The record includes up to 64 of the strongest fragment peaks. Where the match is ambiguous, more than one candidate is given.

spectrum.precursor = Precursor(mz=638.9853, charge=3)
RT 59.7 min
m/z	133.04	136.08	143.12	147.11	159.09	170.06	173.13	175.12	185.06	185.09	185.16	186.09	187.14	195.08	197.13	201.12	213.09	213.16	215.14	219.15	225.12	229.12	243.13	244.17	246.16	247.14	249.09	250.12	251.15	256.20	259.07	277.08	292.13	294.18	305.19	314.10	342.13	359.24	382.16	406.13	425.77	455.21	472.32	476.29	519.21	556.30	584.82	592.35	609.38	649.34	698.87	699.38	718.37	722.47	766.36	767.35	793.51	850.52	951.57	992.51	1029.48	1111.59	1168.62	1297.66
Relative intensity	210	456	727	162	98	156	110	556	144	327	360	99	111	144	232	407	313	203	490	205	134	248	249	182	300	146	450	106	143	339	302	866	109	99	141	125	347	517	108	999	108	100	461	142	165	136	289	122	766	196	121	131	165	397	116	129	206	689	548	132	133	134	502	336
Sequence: M(ox)EEIVEGC(cam)TGALHILAR
ID confidence: confident
Modified residues: oxidation on M1 and carbamidomethylation on C8 | Molecular formula: C80H135N23O27S2 | Monoisotopic mass: 1913.9339 Da | Explained intensity: 72% | Bonds covered: 15 of 16 | Order taken from the database: M1-E2
Annotated peaks: {"406.13": "b3", "277.08": "b2", "609.38": "y5", "850.52": "y8", "175.12": "y1", "951.57": "y9", "359.24": "y3", "1168.62": "y11", "215.14": "int EI-CO", "472.32": "y4", "249.09": "a2", "201.12": "int VE-CO", "722.47": "y6", "185.16": "int IV-CO", "342.13": "b3-CH4SO", "1297.66": "y12", "213.09": "b2-CH4SO", "259.07": "b2-H2O", "246.16": "y2", "584.82": "y11++", "243.13": "int EI", "229.12": "int VE", "133.04": "imm. C(cam)", "793.51": "y7", "213.16": "int IV", "649.34": "y12++", "519.21": "b4", "251.15": "int LH", "476.29": "y9++", "305.19": "y5++", "556.30": "y10++", "225.12": "int EI-H2O", "1111.59": "y10", "592.35": "y5-NH3", "698.87": "y13++", "425.77": "y8++", "455.21": "b4-CH4SO"}

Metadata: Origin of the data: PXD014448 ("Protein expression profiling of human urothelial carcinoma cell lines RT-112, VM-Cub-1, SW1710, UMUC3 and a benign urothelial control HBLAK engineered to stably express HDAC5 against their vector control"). organism=Homo sapiens. Sample conditions: strain: VM-CUB-1; material: cultured cells; genotype: empty vector control; health: urothelial carcinoma; medium: DMEM GlutaMAX with 10% fetal calf serum. Protein cleavage by trypsin. Mass spectrometer Q Exactive, fragmentation HCD.